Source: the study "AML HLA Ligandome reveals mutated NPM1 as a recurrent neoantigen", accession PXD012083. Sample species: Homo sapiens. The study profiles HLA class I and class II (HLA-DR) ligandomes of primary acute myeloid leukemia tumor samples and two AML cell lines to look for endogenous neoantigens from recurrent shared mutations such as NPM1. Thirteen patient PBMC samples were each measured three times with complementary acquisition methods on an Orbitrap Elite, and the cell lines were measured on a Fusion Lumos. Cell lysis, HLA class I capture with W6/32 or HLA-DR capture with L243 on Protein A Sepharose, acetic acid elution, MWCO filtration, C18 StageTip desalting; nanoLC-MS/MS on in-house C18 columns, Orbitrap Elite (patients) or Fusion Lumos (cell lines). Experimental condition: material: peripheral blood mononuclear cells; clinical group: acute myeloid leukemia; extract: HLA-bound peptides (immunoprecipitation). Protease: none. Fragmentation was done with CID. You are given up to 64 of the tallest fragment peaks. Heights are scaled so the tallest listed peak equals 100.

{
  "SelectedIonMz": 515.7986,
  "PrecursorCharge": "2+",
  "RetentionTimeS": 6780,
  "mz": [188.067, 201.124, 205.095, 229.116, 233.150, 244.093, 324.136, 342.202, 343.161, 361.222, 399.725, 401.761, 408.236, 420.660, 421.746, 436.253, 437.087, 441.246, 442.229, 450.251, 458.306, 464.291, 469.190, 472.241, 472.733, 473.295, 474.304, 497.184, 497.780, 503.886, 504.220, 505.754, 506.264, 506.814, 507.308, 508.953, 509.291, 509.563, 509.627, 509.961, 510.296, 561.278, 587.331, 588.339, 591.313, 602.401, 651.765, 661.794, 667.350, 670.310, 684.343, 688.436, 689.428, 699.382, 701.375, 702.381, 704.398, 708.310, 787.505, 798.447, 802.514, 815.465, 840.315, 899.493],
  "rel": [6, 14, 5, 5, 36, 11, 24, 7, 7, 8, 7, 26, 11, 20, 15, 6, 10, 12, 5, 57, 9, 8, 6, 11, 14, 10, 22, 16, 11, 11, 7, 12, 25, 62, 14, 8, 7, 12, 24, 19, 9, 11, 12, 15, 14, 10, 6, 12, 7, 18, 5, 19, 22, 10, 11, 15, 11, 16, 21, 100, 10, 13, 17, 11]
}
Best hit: DQVSRLVTI
Estimated confidence: 99%
Formula: C44H79N13O15
Theoretical neutral mass: 1029.5819 Da
Precursor mass error: +0.8 ppm
Protein match: UDP-glucose 6-dehydrogenase (UGDH, O60701)
Species: Homo sapiens
Residues whose order the peaks leave open: D1-Q2, S4-L6
Explained peaks:
m/z 233.150: y2
m/z 244.093: b2
m/z 343.161: b3
m/z 399.725: b7^2
m/z 441.246: b8-H2O^2
m/z 450.251: b8^2
m/z 688.436: y6
m/z 699.382: b6
m/z 787.505: y7
m/z 798.447: b7
m/z 899.493: b8